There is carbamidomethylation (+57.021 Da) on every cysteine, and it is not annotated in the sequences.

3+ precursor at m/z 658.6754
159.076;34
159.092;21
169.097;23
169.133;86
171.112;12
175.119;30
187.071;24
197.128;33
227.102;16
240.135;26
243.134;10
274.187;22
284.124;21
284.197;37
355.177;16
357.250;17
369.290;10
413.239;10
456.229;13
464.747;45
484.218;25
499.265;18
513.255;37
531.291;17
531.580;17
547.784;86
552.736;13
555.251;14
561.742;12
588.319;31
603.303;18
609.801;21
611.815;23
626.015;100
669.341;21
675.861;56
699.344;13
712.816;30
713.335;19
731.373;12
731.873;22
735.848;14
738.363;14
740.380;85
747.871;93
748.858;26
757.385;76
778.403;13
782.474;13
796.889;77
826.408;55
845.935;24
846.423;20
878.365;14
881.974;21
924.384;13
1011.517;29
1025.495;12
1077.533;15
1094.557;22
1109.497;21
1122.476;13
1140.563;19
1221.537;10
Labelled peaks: {"175.119": "y1 +R", "464.747": "y7(2+)", "171.112": "b2 +LG", "284.197": "b3 +I", "782.474": "b7", "456.229": "y7-17(2+)", "1094.557": "y9-98", "547.784": "y9-98(2+)", "611.815": "y10-98(2+)", "675.861": "y11-98(2+)", "740.380": "y12-98(2+)", "881.974": "y15-98(2+)", "626.015": "precursor-98(3+)", "413.239": "int GIIE"}
Proposed peptide: LGIIEKQPS[+79.9663]PEELRER
Assignment confidence: 99%
Theoretical neutral mass: 1972.9983 Da | Precursor mass error: +3.1 ppm | Bond coverage: 5 of 15 | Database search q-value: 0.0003 | Organism: Mus musculus

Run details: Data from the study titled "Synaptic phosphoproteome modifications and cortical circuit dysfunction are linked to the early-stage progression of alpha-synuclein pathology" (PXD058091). Sample: Mus musculus. The protease here was trypsin. Fragmentation by HCD; spectra measured on Orbitrap Fusion Lumos.